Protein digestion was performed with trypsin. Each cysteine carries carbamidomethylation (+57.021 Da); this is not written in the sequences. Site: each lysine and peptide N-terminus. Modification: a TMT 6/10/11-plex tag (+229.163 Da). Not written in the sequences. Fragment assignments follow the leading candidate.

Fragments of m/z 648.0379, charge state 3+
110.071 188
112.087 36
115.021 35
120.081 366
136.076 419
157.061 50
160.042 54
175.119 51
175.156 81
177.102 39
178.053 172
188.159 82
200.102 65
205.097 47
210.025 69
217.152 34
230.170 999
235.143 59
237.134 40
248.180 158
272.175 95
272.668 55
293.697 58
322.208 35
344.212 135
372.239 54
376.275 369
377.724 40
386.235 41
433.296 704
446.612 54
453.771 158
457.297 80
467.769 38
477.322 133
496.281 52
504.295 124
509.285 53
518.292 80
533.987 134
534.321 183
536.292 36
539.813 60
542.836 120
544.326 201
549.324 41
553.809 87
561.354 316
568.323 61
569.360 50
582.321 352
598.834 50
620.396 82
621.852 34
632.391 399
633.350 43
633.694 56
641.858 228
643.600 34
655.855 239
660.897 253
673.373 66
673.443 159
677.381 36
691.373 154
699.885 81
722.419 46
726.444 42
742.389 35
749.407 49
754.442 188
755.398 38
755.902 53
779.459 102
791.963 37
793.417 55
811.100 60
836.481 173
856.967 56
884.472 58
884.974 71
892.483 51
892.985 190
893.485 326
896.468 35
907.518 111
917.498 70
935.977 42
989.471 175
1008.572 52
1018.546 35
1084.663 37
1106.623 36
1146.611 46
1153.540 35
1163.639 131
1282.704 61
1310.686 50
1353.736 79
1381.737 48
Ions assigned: 376.28 = y1 +K, 433.30 = y2 +G, 217.15 = y2(2+), 561.35 = y3 +Q, 632.39 = y4 +A, 779.46 = y5 +F, 836.48 = y6 +G, 907.52 = y7 +A, 1008.57 = y8 +T, 293.70 = b3(2+) +TVR, 322.21 = b4(2+) +G, 386.24 = b5(2+) +Q, 467.77 = b6(2+) +Y, 518.29 = b7(2+) +T, 1106.62 = b8 +A, 553.81 = b8(2+), 1163.64 = b9 +G, 582.32 = b9(2+), 655.86 = b10(2+) +F, 1381.74 = b11 +A, 691.37 = b11(2+), 755.40 = b12(2+) +Q, 544.33 = y3-NH3, 272.67 = y3-NH3(2+), 569.36 = b3-NH3, 754.44 = b5-NH3, 377.72 = b5-NH3(2+), 917.50 = b6-NH3, 1018.55 = b7-NH3, 509.29 = b7-H2O(2+), 1146.61 = b9-NH3, 1353.74 = a11, 177.10 = internal GF-CO, 200.10 = internal AQ, 205.10 = internal GF, 112.09 = imm(R-NH3), 120.08 = imm(F), 136.08 = imm(Y), 230.17 = cleaved tag, 755.90 = b12(2+) 13C
Best candidate: TVRGQYTAGFAQGK
Probability correct: 0.99
Modifications: only the fixed ones
Elemental formula: C81[13C]8H142N22[15N]2O24
Calculated mass: 1941.0838 Da
Intensity explained: 55%
Bonds covered: 11 of 13
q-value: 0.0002
Residues the ladder does not order: T1-R3
Probably mixed in: NLSESNDYVPRPASRPVTK, charge 4, m/z 647.86; its peaks: 457.30 = b2, 477.32 = y2, 673.37 = b4, 673.44 = y4, 989.47 = b7, 1084.66 = y8